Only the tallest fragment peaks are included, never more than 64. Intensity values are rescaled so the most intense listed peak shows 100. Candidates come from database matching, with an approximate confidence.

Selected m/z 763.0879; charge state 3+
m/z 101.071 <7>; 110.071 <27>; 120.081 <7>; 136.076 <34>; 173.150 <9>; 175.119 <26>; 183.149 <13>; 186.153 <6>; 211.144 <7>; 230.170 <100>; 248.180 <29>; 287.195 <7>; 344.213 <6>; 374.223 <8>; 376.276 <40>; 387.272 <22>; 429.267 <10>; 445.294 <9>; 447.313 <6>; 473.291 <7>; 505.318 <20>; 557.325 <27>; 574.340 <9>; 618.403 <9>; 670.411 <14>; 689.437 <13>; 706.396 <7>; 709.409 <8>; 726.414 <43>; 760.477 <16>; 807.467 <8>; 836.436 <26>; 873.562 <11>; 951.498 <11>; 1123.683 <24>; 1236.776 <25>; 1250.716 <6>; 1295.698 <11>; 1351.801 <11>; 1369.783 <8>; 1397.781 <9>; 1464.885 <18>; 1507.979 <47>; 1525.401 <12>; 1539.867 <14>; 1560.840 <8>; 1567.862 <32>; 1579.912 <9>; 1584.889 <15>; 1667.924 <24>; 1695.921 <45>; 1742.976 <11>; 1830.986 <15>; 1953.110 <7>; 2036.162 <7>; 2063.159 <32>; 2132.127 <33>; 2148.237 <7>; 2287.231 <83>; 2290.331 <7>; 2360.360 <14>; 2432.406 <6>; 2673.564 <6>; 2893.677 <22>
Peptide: [TMT6plex]-GSVTFN[Deamidated]GK[TMT6plex]FYPAGDVLR
Confidence: 99%
Alternative assignments: -
Modifications: a TMT 6/10/11-plex tag on the N-terminus, deamidation on N6 and a TMT 6/10/11-plex tag on K8; Molecular formula: C100[13C]8H165N23[15N]2O29; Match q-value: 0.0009; Taxon: Homo sapiens; Precursor neutral mass: 2286.242 Da; Order taken from the database: F5-N6, G7-K8, P11-D14, V15-L16
Ions assigned: 120.081 (F immonium), 136.076 (Y immonium), 175.119 (y1), 230.170 (whole tag), 287.195 (b1), 374.223 (b2), 387.272 (y3), 445.294 (a3), 473.291 (b3), 574.340 (b4), 726.414 (y11 2+), 836.436 (b6), 1250.716 (b8), 1369.783 (a9), 1397.781 (b9), 1560.840 (b10), 1695.921 (y13-H2O)

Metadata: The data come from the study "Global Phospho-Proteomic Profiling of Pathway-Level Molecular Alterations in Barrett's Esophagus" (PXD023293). Species: Homo sapiens. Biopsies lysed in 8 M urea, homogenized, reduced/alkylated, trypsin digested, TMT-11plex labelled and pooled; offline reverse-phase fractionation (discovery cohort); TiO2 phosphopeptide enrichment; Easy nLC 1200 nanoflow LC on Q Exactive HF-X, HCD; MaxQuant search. Sample conditions: material: esophageal biopsy; multiplexed: Barrett's esophagus, paired adjacent normal and non-Barrett's control biopsies. For digestion, trypsin was used. What were the spectra measured on? Q Exactive HF-X. Fragments with a clear isotope pattern were recalculated as singly charged ions.